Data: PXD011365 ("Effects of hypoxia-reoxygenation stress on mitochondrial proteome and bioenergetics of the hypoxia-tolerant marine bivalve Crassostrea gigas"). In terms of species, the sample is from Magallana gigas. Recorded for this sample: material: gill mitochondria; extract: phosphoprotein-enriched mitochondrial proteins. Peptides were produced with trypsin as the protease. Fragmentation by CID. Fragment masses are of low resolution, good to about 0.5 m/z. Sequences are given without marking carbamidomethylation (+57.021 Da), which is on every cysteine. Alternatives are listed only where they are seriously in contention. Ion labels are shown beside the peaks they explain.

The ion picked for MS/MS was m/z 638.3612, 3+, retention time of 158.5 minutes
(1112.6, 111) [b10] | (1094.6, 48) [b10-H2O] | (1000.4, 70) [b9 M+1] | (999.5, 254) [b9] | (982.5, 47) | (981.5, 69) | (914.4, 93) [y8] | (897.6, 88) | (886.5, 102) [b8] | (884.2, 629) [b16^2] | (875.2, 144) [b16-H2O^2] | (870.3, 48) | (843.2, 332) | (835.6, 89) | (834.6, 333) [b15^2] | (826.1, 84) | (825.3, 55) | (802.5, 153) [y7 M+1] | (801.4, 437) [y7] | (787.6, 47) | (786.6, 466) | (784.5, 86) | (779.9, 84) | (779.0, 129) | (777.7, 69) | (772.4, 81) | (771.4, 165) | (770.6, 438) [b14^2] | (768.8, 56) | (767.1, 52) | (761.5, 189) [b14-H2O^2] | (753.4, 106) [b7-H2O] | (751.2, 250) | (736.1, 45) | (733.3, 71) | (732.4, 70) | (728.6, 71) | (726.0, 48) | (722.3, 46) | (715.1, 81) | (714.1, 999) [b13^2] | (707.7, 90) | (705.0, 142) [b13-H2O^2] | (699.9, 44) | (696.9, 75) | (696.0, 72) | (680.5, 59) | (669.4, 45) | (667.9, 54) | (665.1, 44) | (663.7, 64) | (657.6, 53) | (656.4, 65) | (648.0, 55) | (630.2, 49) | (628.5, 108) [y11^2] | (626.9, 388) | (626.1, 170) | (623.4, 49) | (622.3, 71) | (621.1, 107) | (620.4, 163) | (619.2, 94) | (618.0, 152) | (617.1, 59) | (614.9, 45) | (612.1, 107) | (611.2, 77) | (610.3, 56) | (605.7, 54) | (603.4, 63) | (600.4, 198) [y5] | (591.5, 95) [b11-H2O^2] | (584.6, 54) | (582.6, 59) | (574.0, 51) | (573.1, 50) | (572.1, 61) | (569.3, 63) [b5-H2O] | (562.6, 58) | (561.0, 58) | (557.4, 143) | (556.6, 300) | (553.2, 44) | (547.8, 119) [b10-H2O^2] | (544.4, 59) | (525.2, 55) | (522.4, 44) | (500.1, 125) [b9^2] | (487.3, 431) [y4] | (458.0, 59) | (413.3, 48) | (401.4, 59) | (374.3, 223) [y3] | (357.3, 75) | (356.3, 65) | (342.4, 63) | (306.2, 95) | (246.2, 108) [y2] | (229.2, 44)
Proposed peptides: {"ELSQEAIDLISNLLQVK": "90%"}
Chemical formula: C84H145N21O29; Mass error: +5.3 ppm; Intensity explained: 46%; Neutral mass: 1912.062 Da